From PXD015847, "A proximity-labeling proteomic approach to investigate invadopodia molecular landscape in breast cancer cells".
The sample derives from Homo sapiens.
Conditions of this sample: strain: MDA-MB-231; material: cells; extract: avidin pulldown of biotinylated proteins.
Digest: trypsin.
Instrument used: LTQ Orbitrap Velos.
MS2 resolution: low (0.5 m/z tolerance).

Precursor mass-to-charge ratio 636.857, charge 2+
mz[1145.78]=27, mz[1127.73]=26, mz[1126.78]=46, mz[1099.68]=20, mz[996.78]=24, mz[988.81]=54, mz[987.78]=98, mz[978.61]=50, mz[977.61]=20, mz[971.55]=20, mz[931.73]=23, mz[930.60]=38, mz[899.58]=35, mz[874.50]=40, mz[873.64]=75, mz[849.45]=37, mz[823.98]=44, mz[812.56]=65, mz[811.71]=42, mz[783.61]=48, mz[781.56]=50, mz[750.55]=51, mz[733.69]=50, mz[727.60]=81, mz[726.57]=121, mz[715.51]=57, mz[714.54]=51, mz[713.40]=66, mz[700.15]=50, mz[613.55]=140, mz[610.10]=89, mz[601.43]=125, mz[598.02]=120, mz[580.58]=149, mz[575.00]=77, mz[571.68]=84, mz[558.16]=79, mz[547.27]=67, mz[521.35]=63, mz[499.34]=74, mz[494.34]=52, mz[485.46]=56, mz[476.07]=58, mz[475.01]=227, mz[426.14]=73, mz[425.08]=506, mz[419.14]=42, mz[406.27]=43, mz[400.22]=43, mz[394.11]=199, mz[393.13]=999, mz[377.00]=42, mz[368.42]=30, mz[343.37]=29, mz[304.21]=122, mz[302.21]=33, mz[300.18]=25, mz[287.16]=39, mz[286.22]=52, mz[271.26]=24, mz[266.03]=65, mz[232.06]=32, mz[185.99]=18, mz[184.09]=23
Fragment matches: 343.37 -> y3; 499.34 -> y4; 613.55 -> y5; 726.57 -> y6; 873.64 -> y7; 987.78 -> y8; 580.58 -> y9^2; 286.22 -> b2; 400.22 -> b3; 547.27 -> b4; 930.60 -> b7; 1126.78 -> b9; 571.68 -> y9-H2O^2; 874.50 -> y7 isotope; 931.73 -> b7 isotope; 988.81 -> y8 isotope; 1127.73 -> b9 isotope
Top hit: LD[Carbamidomethyl]NFINRPVK 70%; alternatively [Carbamidomethyl]-LDNFINRPVK 15%
Same sequence; the site is what is uncertain.
Protein match: Bifunctional ligase/repressor BirA (birA, P06709) | Location: 268-277 | Taxon: Escherichia coli | Precursor neutral mass: 1271.699 Da